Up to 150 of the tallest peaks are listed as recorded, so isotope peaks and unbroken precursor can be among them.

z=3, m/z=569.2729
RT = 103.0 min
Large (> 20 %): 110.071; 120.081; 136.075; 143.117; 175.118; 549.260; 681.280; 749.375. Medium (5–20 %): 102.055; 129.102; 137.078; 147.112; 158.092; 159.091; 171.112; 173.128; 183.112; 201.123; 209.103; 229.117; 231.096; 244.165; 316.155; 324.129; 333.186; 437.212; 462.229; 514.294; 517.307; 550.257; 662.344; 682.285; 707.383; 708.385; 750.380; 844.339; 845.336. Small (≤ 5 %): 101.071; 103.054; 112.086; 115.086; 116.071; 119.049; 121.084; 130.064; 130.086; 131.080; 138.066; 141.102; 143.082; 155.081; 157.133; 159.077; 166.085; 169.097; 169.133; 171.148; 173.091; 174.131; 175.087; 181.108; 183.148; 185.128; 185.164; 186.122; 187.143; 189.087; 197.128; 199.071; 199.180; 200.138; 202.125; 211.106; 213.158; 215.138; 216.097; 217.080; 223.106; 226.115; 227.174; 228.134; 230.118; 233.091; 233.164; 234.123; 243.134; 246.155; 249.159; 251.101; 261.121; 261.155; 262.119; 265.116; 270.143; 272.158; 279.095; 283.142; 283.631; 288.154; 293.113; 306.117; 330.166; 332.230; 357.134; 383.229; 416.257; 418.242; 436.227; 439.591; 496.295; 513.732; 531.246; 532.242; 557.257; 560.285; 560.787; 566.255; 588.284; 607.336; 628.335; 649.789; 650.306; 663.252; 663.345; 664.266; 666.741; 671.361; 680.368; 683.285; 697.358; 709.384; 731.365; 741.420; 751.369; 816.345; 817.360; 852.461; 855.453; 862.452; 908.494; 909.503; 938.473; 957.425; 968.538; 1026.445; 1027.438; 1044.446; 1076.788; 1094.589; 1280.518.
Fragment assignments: 175.118 = y1 +R, 246.155 = y2 +A, 333.186 = y3 +S, 462.229 = y4 +E, 549.260 = y5 +S, 662.344 = y6 +L, 749.375 = y7 +S, 862.452 = y8 +L, 209.103 = b2 +HA, 324.129 = b3 +D, 437.212 = b4 +L, 566.255 = b5 +E, 283.631 = b5^2, 681.280 = b6 +D, 844.339 = b7 +Y, 957.425 = b8 +L, 158.092 = y1-NH3, 223.106 = y4-NH3^2, 531.246 = y5-H2O, 731.365 = y7-H2O, 306.117 = b3-H2O, 1026.445 = b9-H2O, 513.732 = b9-H2O^2, 181.108 = a2, 816.345 = a7, 131.080 = int SA-CO, 159.077 = int SA, 173.128 = int LS-CO, 183.112 = int LS-H2O, 189.087 = int SE-CO, 199.071 = int SE-H2O, 201.123 = int LS, 215.138 = int LE-CO, 217.080 = int SE, 229.117 = int DL, 243.134 = int LE, 251.101 = int DY-CO, 270.143 = int SLS-H2O, 279.095 = int DY, 288.154 = int SLS, 330.166 = int LSE, 102.055 = Imm-E, 110.071 = Imm-H, 112.086 = Imm-R-NH3, 136.075 = Imm-Y, 137.078 = Imm-Y iso1, 174.131 = int LS-CO iso1, 202.125 = int LS iso1, 663.345 = y6 iso1, 682.285 = b6 iso1, 683.285 = b6 iso2, 750.380 = y7 iso1, 845.336 = b7 iso1
First choice: HADLEDYLSLSESAR (prob. 99%)
Modifications: none
Molecular formula: C72H112N20O28
Calculated monoisotopic mass: 1704.7955 Da
Intensity explained: 61%
Backbone bonds with an ion: 13 of 14
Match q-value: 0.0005

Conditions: Digestion was done with trypsin. The instrument in this experiment was Q Exactive; ions were fragmented by HCD.